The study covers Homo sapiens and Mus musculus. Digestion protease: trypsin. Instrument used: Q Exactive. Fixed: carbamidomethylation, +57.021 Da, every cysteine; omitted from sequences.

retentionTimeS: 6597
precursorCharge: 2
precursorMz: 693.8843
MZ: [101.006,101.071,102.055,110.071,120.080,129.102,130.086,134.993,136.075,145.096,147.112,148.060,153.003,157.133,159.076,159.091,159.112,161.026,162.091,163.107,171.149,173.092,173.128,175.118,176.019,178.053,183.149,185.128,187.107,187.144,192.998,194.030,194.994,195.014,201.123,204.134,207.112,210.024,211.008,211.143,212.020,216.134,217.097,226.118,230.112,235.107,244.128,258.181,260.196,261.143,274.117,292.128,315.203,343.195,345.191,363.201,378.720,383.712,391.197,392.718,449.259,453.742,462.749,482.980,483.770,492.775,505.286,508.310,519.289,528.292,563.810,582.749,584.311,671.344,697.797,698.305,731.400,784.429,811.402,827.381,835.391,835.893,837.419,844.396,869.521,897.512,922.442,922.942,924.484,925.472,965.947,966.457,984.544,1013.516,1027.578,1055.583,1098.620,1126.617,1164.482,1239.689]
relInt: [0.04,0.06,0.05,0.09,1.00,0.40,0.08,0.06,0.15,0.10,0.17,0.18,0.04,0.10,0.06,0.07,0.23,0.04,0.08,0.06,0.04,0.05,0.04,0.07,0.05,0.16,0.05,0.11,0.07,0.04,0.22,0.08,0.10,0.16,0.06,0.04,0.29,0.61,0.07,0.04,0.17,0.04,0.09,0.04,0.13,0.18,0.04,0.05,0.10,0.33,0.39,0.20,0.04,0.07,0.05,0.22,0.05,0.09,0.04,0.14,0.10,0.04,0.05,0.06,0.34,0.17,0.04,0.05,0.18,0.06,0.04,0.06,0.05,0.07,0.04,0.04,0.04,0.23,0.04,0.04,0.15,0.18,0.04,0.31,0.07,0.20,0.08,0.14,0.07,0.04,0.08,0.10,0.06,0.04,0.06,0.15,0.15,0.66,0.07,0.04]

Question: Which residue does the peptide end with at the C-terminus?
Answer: Glutamate (E)

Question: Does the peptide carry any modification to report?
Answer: No reportable modification.

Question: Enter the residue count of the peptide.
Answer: The peptide has 13 residues.

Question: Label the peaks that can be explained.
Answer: 148.060 (y1), 261.143 (y2), 584.311 (b5), 671.344 (b6), 784.429 (b7), 392.718 (b7++), 897.512 (b8), 449.259 (b8++), 984.544 (b9), 492.775 (b9++), 1055.583 (b10), 528.292 (b10++), 1126.617 (b11), 563.810 (b11++), 1239.689 (b12), 383.712 (b7-H2O++), 483.770 (b9-H2O++), 519.289 (b10-H2O++), 869.521 (a8), 1098.620 (a11), 230.112 (SAA internal), 343.195 (ISAA internal), 101.071 (Q immonium), 102.055 (E immonium)

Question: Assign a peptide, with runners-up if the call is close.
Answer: VREAQSLISAAIE (0.99)